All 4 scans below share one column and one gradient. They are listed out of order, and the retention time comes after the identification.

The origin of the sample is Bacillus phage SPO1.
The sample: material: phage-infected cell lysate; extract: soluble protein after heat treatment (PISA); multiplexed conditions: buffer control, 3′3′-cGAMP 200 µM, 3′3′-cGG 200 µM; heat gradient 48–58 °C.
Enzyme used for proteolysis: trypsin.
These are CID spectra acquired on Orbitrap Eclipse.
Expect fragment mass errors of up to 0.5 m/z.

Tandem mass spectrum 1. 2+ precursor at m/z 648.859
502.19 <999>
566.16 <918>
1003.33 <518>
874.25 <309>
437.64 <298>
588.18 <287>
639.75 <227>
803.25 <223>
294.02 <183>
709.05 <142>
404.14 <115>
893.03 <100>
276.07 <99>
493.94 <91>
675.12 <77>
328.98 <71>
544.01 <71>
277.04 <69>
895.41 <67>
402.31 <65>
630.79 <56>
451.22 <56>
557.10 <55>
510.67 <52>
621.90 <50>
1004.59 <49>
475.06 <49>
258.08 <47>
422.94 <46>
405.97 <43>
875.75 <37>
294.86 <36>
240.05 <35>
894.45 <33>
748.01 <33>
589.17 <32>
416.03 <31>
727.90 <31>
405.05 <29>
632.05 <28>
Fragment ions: 294.02 = y2, 422.94 = y3, 493.94 = y4, 709.05 = y6, 893.03 = y8, 404.14 = b1, 475.06 = b2, 588.18 = b3, 675.12 = b4, 803.25 = b5, 874.25 = b6, 1003.33 = b7, 405.97 = y3-NH3, 639.75 = prec-H2O^2, 405.05 = b1 iso1, 589.17 = b3 iso1
Peptide candidates:
- [TMTpro]-VALSQAEQF (0.99)
Elution time: 119.9 minutes

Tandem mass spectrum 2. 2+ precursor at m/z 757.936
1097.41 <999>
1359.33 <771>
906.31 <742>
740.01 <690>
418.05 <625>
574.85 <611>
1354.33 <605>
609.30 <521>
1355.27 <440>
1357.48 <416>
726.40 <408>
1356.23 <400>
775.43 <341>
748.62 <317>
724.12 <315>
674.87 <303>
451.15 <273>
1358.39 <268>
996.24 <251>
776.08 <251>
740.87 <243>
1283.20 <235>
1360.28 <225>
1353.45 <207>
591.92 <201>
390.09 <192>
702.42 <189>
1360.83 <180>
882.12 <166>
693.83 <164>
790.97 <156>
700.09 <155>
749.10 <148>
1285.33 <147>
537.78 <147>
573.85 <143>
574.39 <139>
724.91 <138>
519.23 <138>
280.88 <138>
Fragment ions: 451.15 = y1, 609.30 = y3, 724.12 = y4, 882.12 = y6, 996.24 = y7, 1097.41 = y8, 418.05 = b1, 519.23 = b2, 906.31 = b6, 390.09 = a1, 748.62 = prec-H2O^2
Peptide candidates:
- [TMTpro]-ITNASDASK[TMTpro] (0.98)
Elution time: 50.9 minutes

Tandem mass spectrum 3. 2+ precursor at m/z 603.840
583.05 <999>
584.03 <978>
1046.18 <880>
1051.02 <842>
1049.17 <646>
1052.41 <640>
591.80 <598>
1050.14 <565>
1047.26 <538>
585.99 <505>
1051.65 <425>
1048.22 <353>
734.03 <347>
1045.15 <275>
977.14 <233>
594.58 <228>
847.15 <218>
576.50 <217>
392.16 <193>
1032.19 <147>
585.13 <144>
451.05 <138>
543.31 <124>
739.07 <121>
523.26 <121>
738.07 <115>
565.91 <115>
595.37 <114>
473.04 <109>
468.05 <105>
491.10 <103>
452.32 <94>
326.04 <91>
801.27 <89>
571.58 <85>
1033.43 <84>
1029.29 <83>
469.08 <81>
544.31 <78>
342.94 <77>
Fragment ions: 392.16 = b1, 491.10 = b2, 734.03 = b4, 847.15 = b5, 1032.19 = b7, 342.94 = y3-NH3, 473.04 = y4 or b2-H2O, 594.58 = prec-H2O^2
Peptide candidates:
- [TMTpro]-SVDQLGQR (0.95)
Elution time: 33.2 minutes

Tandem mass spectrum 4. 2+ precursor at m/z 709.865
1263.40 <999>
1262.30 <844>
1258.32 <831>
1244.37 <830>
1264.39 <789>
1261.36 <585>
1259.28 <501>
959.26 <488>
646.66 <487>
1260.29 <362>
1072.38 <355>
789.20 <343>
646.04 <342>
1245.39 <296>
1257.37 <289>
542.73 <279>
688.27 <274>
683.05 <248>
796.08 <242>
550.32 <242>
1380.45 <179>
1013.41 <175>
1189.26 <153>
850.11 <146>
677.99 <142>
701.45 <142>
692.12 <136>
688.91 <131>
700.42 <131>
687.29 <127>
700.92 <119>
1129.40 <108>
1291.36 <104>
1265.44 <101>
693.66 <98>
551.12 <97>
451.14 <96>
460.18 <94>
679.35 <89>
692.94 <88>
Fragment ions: 460.18 = y4, 850.11 = y7, 1013.41 = y8, 683.05 = b3, 796.08 = b4, 959.26 = b5, 1072.38 = b6, 1129.40 = b7, 1244.37 = b8, 700.42 = prec-H2O^2, 701.45 = prec-NH3^2, 1245.39 = b8 iso1
Peptide candidates:
- [TMTpro]-TYNLM[Dioxidation]IGDR (0.90)
Elution time: 84.9 minutes